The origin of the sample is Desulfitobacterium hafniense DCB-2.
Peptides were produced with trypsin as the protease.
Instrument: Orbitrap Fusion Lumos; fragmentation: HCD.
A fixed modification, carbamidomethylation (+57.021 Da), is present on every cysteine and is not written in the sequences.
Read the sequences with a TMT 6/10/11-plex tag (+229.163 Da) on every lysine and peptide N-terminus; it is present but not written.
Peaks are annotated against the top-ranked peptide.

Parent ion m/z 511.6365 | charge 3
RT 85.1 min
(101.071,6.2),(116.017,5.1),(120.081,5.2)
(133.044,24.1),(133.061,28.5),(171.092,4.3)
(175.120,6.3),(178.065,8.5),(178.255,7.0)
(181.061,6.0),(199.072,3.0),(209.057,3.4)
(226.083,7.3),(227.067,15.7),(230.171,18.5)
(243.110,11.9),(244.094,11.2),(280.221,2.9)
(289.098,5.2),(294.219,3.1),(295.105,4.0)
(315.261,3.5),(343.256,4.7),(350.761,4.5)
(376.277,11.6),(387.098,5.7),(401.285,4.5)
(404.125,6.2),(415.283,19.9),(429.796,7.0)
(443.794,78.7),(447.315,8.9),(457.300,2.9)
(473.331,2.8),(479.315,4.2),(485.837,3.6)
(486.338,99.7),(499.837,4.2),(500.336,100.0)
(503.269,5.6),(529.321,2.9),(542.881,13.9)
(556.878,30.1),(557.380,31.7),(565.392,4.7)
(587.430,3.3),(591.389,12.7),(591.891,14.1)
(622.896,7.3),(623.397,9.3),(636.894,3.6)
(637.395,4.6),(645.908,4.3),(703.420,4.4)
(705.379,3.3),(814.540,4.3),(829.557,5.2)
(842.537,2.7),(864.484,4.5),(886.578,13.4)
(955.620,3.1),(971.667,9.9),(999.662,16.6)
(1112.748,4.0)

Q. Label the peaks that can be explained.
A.
  133.061 y(1)
  587.430 b(1)
  294.219 b(1)^2
  350.761 b(2)^2
  829.557 b(3)
  415.283 b(3)^2
  886.578 b(4)
  443.794 b(4)^2
  999.662 b(5)
  500.336 b(5)^2
  1112.748 b(6)
  556.878 b(6)^2
  636.894 b(7)^2
  243.110 y(2)-H2O
  244.094 y(2)-NH3
  404.125 y(3)-NH3
  971.667 a(5)
  289.098 int(CQ)
  101.071 immonium Q
  133.044 immonium C(cam)
  230.171 intact tag
  557.380 b(6)^2 13C
  637.395 b(7)^2 13C

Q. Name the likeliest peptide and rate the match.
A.
1. KLEGLICQN, near certain, 99%

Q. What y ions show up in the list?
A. y1.

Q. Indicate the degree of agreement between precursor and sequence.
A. Error in ppm: +5.1 (calculated m/z 511.6339).

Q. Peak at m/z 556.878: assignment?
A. Ion: b(6)^2. m/z: 556.878. Corresponds to the first 6 residues (KLEGLI), charge 2+.